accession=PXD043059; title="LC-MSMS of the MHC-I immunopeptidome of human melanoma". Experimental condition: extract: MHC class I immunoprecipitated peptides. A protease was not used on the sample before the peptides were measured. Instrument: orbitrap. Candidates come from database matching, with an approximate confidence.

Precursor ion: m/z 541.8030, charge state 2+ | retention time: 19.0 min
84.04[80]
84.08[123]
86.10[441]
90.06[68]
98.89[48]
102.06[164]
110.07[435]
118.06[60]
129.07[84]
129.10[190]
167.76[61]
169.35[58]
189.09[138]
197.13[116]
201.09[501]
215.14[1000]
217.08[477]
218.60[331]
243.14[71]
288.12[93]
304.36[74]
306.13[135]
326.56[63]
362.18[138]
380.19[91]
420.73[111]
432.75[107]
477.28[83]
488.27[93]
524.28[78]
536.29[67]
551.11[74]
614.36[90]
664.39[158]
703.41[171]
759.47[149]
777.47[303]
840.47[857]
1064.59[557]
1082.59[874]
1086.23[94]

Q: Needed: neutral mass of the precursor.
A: From (m/z − 1.00728) × 2 we get 1081.591 Da.

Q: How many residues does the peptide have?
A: Peptide length = 9 residues.

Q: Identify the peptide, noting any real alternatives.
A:
* EIHRKLSEA | almost certain, 99%

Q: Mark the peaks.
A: {"a2": 215.14, "precursor": 1082.59, "y7": 840.47, "y2-H2O": 201.09, "int(SE)": 217.08, "imm. L/I": 86.10, "imm. H": 110.07, "b6": 777.47, "y6": 703.41, "a1": 102.06, "b5": 664.39, "b6-H2O": 759.47, "b3-H2O": 362.18, "int(SE-CO)": 189.09, "y3": 306.13, "imm. K-NH3": 84.08, "y7 2+": 420.73, "b7 2+": 432.75, "y3-H2O": 288.12, "b8-H2O 2+": 488.27, "b3": 380.19, "y8 2+": 477.28, "imm. E-H2O": 84.04, "b2": 243.14, "y1": 90.06, "b4": 536.29}

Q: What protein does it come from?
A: COP9 signalosome complex subunit 1 (GPS1, Q13098), residues 93 to 101.

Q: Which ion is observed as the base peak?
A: At m/z 215.14: a2, corresponding to the first 2 residues (EI), charge 1+, minus CO.

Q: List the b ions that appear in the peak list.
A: b2, b3, b4, b5, b6 and b7.